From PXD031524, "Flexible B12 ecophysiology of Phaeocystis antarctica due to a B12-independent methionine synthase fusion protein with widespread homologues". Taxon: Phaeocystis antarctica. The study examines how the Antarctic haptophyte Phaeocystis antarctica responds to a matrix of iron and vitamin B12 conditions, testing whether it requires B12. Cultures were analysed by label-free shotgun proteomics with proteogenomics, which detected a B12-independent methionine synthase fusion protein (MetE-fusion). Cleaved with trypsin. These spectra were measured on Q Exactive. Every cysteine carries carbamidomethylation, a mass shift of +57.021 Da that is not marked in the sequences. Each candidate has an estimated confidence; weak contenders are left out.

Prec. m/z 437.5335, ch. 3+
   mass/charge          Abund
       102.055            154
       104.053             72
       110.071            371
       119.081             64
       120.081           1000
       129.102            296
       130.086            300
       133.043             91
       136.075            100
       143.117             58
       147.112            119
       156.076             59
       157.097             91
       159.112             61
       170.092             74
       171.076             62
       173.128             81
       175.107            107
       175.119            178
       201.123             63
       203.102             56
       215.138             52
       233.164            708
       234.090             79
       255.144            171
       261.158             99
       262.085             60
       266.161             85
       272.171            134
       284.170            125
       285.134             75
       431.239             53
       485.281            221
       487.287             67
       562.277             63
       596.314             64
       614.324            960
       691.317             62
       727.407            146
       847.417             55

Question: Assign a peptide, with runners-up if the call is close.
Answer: TTCTGVEMFHK
Probability: 99%

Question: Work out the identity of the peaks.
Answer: y1 = 147.11, y2 = 284.17, y3 = 431.24, y4 = 562.28, y5 = 691.32, y7 = 847.42, b2 = 203.10, y1-H2O = 129.10, y1-NH3 = 130.09, y2-H2O = 266.16, a2 = 175.11, imm(E) = 102.06, imm(M) = 104.05, imm(H) = 110.07, imm(F) = 120.08, imm(C(cam)) = 133.04

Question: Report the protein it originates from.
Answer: Elongation factor Tu (PANT1444_LOCUS457, A0A7S0H8T2), residues 73 to 83.

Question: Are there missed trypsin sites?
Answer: Missed cleavages: none.

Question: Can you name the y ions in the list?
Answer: y1, y2, y3, y4, y5 and y7.